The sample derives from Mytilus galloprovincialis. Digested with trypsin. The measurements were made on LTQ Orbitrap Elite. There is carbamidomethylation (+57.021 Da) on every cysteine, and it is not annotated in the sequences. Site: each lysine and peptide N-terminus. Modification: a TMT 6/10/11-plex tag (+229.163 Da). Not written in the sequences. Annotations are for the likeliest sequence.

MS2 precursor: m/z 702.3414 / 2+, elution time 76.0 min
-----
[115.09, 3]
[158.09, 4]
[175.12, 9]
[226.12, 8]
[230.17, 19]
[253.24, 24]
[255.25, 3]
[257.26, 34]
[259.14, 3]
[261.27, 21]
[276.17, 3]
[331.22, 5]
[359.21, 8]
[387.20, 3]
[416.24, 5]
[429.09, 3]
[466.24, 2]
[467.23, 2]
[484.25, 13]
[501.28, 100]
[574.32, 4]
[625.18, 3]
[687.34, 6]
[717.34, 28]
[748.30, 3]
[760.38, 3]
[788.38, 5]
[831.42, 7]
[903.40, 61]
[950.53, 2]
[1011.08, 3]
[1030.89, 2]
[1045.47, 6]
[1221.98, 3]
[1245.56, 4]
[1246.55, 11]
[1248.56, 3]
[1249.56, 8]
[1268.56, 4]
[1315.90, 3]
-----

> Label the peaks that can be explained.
[(158.09, "y1-NH3"), (175.12, "y1"), (226.12, "PQ internal"), (230.17, "whole tag"), (259.14, "y2-NH3"), (276.17, "y2"), (331.22, "a1"), (359.21, "b1"), (387.20, "y3-NH3"), (416.24, "b2"), (484.25, "y4-NH3"), (501.28, "y4"), (574.32, "a3"), (687.34, "y6"), (717.34, "b4"), (760.38, "a5"), (788.38, "b5"), (903.40, "b6"), (1045.47, "y9")]

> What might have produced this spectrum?
EGWDADPQTR
Confidence: 0.99
Other contenders: none

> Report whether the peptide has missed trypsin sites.
No, none.